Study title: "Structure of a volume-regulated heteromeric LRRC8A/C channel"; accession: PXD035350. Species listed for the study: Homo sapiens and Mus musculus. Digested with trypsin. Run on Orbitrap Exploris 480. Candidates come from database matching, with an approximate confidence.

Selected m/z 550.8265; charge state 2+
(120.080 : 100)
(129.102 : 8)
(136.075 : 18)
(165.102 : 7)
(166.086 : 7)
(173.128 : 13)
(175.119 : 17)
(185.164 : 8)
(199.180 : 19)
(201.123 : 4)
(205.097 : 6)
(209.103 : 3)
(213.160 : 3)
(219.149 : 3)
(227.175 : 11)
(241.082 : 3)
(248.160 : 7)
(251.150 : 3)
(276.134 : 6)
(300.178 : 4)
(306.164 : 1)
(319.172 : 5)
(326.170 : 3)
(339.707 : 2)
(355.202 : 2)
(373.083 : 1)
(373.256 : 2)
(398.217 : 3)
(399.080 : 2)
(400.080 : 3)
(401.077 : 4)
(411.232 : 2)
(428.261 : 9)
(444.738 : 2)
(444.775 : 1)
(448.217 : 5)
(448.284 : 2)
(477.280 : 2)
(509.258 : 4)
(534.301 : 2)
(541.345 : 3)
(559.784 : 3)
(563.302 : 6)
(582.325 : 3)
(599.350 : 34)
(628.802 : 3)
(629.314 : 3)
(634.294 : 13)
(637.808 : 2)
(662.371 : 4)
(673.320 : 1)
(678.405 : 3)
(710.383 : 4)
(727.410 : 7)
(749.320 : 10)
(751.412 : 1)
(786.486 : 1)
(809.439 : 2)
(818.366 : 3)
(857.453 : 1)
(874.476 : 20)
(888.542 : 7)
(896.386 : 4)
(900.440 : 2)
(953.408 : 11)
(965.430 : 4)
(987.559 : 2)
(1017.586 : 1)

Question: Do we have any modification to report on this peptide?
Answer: The answer is no.

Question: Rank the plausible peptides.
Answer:
* LLFQPEVVR	99%

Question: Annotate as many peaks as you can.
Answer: 120.080: imm(F); 175.119: y1; 199.180: a2; 227.175: b2; 276.134: FQ internal; 300.178: y5²⁺; 326.170: PEV internal; 355.202: y6-H2O²⁺; 373.256: y3; 582.325: b5-NH3; 599.350: b5; 710.383: b6-H2O; 727.410: y6; 857.453: y7-NH3; 874.476: y7; 987.559: y8

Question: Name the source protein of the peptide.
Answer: Catenin delta-1 (CTNND1, O60716, Homo sapiens), residues 658 to 666; number of other genes with the same peptide: 2.

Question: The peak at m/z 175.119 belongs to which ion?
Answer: The peak at m/z 175.119 is the ion y1, which here means the last residue (R), charge 1+.

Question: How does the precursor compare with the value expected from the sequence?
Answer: m/z calculated: 550.8268. Resulting error: -0.5 ppm.